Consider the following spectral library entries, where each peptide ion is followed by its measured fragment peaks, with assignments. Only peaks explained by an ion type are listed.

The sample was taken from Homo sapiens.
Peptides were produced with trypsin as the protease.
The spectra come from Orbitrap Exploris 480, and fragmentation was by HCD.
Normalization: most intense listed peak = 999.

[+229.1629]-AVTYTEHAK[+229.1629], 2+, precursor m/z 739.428
110.072:107 = immonium H
136.077:24 = immonium Y
230.172:999 = tag ion
273.214:205 = a1
301.209:482 = b1
372.283:134 = a2
376.278:365 = y1
400.278:360 = b2
447.316:437 = y2
473.332:33 = a3
483.316:32 = b3-H2O
501.327:249 = b3
516.274:32 = b7^2
539.795:24 = y7^2
584.375:404 = y3
589.326:36 = y8^2
636.396:77 = a4
646.380:45 = b4-H2O
664.390:157 = b4
695.408:28 = y4-H2O
713.419:140 = y4
730.424:185 = precursor-H2O^2
737.442:38 = a5
747.429:29 = b5-H2O
765.439:178 = b5
796.457:20 = y5-H2O
814.467:219 = y5
866.487:64 = a6
876.474:74 = b6-H2O
894.482:373 = b6
977.531:178 = y6
1003.547:118 = a7
1031.542:231 = b7
1060.568:20 = y7-H2O
1074.583:24 = a8
1078.580:350 = y7
1102.581:150 = b8
1177.649:164 = y8
Estimated confidence: near certain, 99%

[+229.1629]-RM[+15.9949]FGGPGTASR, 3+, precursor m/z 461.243
112.087:87 = immonium R-NH3
120.081:221 = immonium F
158.092:111 = y1-NH3
175.119:215 = y1
193.639:101 = b1^2
230.170:431 = tag ion
245.124:66 = y2-NH3
258.643:31 = b2-NH3^2
262.150:34 = y2
285.652:59 = y6-H2O^2
294.658:123 = y6^2
333.188:92 = y3
434.237:96 = y4
439.911:999 = precursor-CH4SO^3
473.246:33 = y5-H2O
491.256:240 = y5
516.277:38 = b2-NH3
588.309:113 = y6
645.329:55 = y7
702.351:68 = y8
849.415:47 = y9
932.456:43 = y10-CH4SO
Estimated confidence: near certain, 99%

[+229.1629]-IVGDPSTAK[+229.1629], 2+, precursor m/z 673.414
230.171:985 = tag ion
315.261:243 = a1
343.256:331 = b1
376.278:255 = y1
414.330:30 = a2
442.325:157 = b2
447.316:85 = y2
499.348:49 = b3
548.363:77 = y3
614.375:866 = b4
635.397:47 = y4
664.408:31 = precursor-H2O^2
714.441:48 = y5-H2O
732.449:999 = y5
847.476:45 = y6
871.514:32 = a7
899.508:33 = b7
904.498:115 = y7
970.554:17 = b8
1003.567:213 = y8
Estimated confidence: near certain, 99%

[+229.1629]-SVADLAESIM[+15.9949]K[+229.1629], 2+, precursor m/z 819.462
230.169:145 = tag ion
289.206:14 = a1
317.200:61 = b1
376.274:50 = y1
388.273:26 = a2
416.268:58 = b2
459.310:70 = a3
487.305:39 = b3
523.308:15 = y2
572.394:20 = y3-CH4SO
602.331:186 = b4
659.425:50 = y4-CH4SO
715.415:62 = b5
723.423:12 = y4
786.451:57 = b6
787.459:999 = precursor-CH4SO^2
810.455:20 = precursor-H2O^2
852.464:11 = y5
859.503:50 = y6-CH4SO
887.499:11 = a7
915.493:66 = b7
923.500:13 = y6
972.587:74 = y7-CH4SO
974.531:11 = a8
984.516:18 = b8-H2O
1002.525:53 = b8
1036.586:21 = y7
1087.613:82 = a9
1097.598:35 = b9-H2O
1115.609:24 = b9
1158.650:42 = y9-CH4SO
1198.644:17 = b10-CH4SO
1257.716:19 = y10-CH4SO
Estimated confidence: near certain, 99%